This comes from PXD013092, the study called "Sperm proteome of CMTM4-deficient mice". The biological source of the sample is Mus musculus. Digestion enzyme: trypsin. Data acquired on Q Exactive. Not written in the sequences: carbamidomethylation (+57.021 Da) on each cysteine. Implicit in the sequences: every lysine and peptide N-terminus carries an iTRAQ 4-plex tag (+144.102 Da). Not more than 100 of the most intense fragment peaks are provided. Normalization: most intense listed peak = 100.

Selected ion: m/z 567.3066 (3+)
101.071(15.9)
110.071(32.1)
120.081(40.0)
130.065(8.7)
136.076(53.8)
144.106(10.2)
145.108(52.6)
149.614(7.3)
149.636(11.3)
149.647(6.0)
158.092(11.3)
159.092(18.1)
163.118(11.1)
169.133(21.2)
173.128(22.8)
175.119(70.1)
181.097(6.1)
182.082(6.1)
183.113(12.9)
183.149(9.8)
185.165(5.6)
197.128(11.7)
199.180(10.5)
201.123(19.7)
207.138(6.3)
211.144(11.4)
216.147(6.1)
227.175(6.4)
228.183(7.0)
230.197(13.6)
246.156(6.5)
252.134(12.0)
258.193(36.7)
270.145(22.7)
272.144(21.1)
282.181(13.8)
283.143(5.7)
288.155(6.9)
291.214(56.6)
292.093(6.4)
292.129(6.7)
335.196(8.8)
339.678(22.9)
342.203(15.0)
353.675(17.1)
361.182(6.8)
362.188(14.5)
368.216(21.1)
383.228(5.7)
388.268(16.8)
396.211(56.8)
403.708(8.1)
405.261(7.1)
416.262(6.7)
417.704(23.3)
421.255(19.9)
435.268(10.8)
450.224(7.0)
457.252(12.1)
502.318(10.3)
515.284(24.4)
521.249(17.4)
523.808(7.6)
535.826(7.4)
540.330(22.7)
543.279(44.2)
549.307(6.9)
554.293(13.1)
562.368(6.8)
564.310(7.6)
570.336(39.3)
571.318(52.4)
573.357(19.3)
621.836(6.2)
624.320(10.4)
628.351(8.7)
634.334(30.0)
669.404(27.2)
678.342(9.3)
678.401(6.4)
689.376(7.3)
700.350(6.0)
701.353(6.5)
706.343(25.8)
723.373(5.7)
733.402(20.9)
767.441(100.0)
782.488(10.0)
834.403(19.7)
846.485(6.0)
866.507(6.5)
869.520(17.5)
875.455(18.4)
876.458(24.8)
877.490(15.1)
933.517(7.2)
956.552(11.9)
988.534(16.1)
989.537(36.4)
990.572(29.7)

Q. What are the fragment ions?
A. 175.119 y1 +R | 361.182 y3 +AD | 181.097 y3 2+ | 571.318 y5 +PL | 767.441 y7 +PV | 866.507 y8 +V | 396.211 b3 +GGH | 543.279 b4 +F | 272.144 b4 2+ | 706.343 b5 +Y | 353.675 b5 2+ | 834.403 b6 +Q | 417.704 b6 2+ | 158.092 y1-NH3 | 554.293 y5-NH3 | 368.216 a3 | 515.284 a4 | 282.181 internal-PLA | 101.071 immonium Q | 110.071 immonium H | 120.081 immonium F | 136.076 immonium Y | 145.108 tag ion

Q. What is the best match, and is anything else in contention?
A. GGHFYQVPVPLADR [secure]

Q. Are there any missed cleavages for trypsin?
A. None were missed.

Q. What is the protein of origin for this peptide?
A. Small ribosomal subunit protein uS7m (Mrps7, Q80X85), residues 164 to 177.